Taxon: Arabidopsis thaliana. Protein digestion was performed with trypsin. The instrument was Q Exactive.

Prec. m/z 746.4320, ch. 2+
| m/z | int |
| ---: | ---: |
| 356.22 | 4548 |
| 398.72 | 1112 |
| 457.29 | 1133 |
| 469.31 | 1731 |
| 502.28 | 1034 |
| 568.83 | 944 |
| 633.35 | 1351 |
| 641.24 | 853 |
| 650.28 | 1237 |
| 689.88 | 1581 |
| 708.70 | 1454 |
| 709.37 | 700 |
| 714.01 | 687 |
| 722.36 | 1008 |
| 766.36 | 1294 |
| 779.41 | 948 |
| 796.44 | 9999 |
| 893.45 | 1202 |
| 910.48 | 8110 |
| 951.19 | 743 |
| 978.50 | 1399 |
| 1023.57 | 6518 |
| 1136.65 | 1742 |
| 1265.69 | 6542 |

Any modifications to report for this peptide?
Negative.

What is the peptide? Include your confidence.
LIEILNPQNKPGR 90%

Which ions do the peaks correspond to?
- b3, 356.22
- y7++, 398.72
- y4, 457.29
- b4, 469.31
- y10++, 568.83
- y11++, 633.35
- y12++, 689.88
- y7-NH3, 779.41
- y7, 796.44
- y8-NH3, 893.45
- y8, 910.48
- y9, 1023.57
- y10, 1136.65
- y11, 1265.69

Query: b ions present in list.
b3 and b4.

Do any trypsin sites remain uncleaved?
It has none.